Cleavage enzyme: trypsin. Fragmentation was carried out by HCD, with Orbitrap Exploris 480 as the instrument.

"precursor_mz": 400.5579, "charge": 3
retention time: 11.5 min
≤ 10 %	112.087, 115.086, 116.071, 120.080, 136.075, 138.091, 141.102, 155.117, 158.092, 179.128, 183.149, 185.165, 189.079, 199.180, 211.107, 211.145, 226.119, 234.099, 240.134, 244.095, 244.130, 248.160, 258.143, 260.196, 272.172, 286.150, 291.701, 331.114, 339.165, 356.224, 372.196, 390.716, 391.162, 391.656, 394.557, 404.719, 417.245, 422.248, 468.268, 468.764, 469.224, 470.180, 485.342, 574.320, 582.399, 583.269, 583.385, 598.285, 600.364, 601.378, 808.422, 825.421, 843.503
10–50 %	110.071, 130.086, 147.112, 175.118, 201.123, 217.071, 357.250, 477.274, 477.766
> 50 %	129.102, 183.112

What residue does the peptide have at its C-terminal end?
K, lysine.

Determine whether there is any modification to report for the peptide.
None to report.

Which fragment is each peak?
y1 (147.112) | y2 (260.196) | y3 (357.250) | y3++ (179.128) | y4 (485.342) | y5 (600.364) | y7++ (422.248) | y1-H2O (129.102) | y1-NH3 (130.086) | y6-NH3++ (356.224) | y8-H2O++ (477.274) | y8-NH3++ (477.766) | b2-H2O (211.107) | b3-H2O (339.165) | b5-NH3 (583.269) | a2 (201.123) | prec-H2O+++ (394.557)

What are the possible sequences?
EVQDKDKPLK
Probability: 99%